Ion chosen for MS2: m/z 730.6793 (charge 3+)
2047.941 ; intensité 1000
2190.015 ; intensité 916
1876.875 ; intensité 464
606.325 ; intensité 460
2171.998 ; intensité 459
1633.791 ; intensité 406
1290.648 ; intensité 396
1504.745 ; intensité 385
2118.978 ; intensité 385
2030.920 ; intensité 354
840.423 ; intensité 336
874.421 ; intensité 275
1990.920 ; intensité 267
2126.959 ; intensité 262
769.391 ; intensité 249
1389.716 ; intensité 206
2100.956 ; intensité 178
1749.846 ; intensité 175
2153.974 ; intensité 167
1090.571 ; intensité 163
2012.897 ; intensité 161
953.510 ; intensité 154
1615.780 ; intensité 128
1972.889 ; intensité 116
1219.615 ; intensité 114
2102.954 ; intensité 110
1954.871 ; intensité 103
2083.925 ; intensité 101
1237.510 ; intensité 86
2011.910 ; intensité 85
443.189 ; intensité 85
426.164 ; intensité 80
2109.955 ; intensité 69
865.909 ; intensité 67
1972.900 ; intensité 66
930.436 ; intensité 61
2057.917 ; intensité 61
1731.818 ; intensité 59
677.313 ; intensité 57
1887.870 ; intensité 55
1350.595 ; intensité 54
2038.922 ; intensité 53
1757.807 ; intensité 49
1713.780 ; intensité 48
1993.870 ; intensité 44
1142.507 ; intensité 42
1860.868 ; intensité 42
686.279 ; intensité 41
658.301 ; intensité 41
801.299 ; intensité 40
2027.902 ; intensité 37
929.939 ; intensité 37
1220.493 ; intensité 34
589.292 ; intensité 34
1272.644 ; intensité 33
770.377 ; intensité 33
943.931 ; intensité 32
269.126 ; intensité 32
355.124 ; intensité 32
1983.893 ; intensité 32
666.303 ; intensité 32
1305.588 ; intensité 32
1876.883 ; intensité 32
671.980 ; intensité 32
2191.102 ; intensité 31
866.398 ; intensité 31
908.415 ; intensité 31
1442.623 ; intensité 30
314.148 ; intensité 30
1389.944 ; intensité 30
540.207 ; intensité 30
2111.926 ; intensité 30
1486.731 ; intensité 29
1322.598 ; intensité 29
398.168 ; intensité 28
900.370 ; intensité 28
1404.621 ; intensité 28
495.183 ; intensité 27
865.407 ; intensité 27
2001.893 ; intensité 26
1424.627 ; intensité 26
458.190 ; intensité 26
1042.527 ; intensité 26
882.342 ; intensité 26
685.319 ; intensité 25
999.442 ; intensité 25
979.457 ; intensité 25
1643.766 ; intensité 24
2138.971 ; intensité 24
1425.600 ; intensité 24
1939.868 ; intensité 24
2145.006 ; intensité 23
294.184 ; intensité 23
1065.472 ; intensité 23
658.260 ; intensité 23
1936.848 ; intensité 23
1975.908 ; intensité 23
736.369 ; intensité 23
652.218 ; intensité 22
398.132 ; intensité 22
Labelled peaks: 294.184: y2 +FK, 606.325: y5 +PTN, 769.391: y6 +Y, 840.423: y7 +A, 953.510: y8 +L, 1090.571: y9 +H, 1219.615: y10 +E, 1290.648: y11 +A, 1389.716: y12 +V, 1504.745: y13 +D, 1633.791: y14 +E, 874.421: y15++ +N, 1876.875: y16 +E, 1990.920: y17 +N, 2047.941: y18 +G, 2118.978: y19 +A, 314.148: b4, 443.189: b5 +E, 686.279: b7 +NE, 801.299: b8 +D, 900.370: b9 +V, 1237.510: b12 +AEH, 1350.595: b13 +L, 1272.644: y11-H2O, 1486.731: y13-H2O, 1615.780: y14-H2O, 865.407: y15-H2O++, 865.909: y15-NH3++, 929.939: y16-H2O++, 930.436: y16-NH3++, 1972.900: y17-H2O, 2030.920: y18-NH3, 2100.956: y19-H2O, 426.164: b5-NH3, 540.207: b6-NH3, 1220.493: b12-NH3, 1322.598: a13, 2190.015: prec, 458.190: int NEDV
Peptide call: AAGNENEDVAEHLAYPTNFK (99%)
Calculated monoisotopic mass: 2189.0025 Da
Mass error: +6.2 ppm
Explained intensity: 69%
Backbone bonds with an ion: 16 of 19
Order taken from the database: P16-N18, F19-K20

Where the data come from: This sample is of Chryseobacterium nematophagum origin. Sample conditions: material: culture supernatant (secreted proteins); time: overnight culture; extract: TCA precipitation. Digestion enzyme: trypsin. Source instrument: timsTOF HT.